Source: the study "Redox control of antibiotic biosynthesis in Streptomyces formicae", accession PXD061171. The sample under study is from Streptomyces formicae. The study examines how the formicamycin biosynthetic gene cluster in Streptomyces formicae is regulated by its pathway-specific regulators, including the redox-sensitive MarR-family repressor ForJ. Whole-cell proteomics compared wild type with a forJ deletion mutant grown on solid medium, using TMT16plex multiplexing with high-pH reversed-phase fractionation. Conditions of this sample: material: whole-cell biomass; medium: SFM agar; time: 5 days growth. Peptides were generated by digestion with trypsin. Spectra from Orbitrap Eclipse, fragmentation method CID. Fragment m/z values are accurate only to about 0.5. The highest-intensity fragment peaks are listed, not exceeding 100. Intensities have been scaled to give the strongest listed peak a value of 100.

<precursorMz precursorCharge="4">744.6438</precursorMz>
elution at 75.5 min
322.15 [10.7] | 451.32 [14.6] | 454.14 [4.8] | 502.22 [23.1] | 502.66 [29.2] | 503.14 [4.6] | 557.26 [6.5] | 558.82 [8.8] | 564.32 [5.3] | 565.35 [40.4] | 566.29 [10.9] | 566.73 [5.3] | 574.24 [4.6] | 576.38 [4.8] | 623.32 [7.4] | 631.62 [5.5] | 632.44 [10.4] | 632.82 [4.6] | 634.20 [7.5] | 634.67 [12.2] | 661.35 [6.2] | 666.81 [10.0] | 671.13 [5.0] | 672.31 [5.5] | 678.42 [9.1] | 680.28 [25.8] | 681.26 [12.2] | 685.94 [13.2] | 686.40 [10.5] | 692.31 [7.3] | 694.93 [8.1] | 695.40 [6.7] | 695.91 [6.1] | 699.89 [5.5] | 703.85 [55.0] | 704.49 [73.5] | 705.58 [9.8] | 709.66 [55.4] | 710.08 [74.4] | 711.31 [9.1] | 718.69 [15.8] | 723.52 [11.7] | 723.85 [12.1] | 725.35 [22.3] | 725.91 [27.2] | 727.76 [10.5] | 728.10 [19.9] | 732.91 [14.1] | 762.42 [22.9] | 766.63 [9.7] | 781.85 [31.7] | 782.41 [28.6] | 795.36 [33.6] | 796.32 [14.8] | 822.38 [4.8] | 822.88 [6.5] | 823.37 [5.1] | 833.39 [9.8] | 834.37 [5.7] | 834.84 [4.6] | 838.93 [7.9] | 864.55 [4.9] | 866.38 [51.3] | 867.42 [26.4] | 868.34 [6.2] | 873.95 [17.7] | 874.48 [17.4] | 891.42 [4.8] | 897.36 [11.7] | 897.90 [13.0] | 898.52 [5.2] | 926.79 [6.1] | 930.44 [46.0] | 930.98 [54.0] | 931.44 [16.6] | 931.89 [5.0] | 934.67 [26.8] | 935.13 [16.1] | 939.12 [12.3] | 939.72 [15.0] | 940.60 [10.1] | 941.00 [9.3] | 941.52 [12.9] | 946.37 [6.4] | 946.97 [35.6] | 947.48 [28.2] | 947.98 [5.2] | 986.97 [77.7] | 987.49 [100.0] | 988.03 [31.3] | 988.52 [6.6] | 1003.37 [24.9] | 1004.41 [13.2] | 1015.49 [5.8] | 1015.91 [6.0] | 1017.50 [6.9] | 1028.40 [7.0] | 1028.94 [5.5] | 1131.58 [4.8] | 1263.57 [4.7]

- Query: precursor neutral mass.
  Using (m/z − 1.00728) × 4, the mass is 2974.546 Da.

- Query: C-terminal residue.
  The residue is arginine (R).

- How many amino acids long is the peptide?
  It contains 25 residues.

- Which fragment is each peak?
  * 502.22 = y9 2+
* 558.82 = y10 2+
* 576.38 = b3
* 623.32 = y5
* 666.81 = b10 2+
* 680.28 = y6
* 681.26 = y6 13C
* 704.49 = b17 3+
* 725.35 = y13 2+
* 762.42 = b5
* 795.36 = y7
* 796.32 = y7 13C
* 822.38 = y15 2+
* 833.39 = b6
* 834.37 = b6 13C
* 866.38 = y8
* 867.42 = y8 13C
* 873.95 = b14 2+
* 930.98 = b15 2+
* 987.49 = b16 2+
* 1003.37 = y9
* 1004.41 = y9 13C
* 1015.49 = y18 2+

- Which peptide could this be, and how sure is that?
  1. (tmtpro)-ALSADAIETRPPGYLIHADGSFVDR, 99%

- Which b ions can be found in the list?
  b3, b5, b6, b10, b14, b15, b16 and b17.

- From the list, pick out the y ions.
  y5, y6, y7, y8, y9, y10, y13, y15 and y18.